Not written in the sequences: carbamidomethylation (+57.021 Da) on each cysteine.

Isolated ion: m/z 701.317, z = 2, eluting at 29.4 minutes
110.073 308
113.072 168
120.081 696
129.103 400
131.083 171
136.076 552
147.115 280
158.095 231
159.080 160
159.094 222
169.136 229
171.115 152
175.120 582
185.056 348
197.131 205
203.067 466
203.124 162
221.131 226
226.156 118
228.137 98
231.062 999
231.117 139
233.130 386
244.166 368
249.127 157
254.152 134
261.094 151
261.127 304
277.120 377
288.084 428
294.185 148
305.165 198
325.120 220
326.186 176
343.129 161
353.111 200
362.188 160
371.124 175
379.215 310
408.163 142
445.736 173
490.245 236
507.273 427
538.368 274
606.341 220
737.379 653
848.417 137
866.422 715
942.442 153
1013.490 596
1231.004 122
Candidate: DDGTFEMVQGFR
Chance of being right: 99%
Modifications: none
Elemental formula: C60H88N16O21S
Share of listed intensity explained: 59%
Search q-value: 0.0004
Precursor neutral mass: 1400.619 Da
Assigned peaks:
231.062 b2
866.422 y7
120.081 F immonium
737.379 y6
1013.490 y8
175.120 y1
203.067 a2
288.084 b3
507.273 y4
277.120 internal-FE
379.215 y3
490.245 y4-NH3
158.095 y1-NH3
221.131 internal-TF-CO
606.341 y5
305.165 y2-NH3
371.124 b4-H2O
203.124 internal-MV-CO
362.188 y3-NH3
249.127 internal-TF
261.094 internal-EM
408.163 internal-FEM
231.117 internal-MV
848.417 y7-H2O
228.137 internal-VQ

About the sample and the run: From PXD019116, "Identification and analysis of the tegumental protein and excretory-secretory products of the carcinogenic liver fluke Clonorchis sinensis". Species in the dataset: Rattus norvegicus and Clonorchis sinensis. Recorded for this sample: time: adult stage. Proteolytic enzyme: trypsin. Instrument of acquisition: LTQ Orbitrap Elite.